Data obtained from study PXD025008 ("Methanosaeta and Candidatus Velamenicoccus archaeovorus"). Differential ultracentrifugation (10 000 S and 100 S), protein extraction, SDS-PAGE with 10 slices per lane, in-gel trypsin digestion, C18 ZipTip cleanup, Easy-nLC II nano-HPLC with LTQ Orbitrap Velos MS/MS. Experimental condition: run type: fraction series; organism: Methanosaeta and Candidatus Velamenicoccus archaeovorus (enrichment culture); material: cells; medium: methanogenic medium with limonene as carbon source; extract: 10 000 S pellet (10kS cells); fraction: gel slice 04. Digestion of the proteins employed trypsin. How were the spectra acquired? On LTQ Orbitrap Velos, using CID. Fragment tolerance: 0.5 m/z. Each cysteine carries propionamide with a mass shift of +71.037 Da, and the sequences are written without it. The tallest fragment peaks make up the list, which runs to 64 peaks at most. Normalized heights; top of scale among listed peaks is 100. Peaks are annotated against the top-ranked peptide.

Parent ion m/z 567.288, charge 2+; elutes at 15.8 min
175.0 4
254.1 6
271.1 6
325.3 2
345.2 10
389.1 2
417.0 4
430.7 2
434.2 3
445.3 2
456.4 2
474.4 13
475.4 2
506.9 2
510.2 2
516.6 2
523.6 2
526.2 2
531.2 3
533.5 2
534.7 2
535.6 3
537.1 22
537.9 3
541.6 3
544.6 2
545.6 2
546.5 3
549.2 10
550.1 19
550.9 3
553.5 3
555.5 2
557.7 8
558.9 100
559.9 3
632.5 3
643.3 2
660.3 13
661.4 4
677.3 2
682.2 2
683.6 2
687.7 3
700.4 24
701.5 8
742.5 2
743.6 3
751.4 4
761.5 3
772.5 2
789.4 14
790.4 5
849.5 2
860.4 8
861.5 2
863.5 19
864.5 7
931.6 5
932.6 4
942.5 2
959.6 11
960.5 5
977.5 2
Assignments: y1 +R at 175.0, y3 +AV at 345.2, y4 +E at 474.4, y6 +PE at 700.4, y7 +Y at 863.5, b2 +NR at 271.1, b3 +Y at 434.2, b4 +P at 531.2, b5 +E at 660.3, b6 +E at 789.4, b7 +A at 860.4, b8 +V at 959.6, b2-NH3 at 254.1, a6 at 761.5, a8 at 931.6, y4 13C at 475.4, b5 13C at 661.4, y6 13C at 701.5, b6 13C at 790.4, b7 13C at 861.5, y7 13C at 864.5, b8 13C at 960.5
First choice: NRYPEEAVR
Confidence: almost certain, 99%
Cleavages seen: 7 of 8
Residues the ladder does not order: N1-R2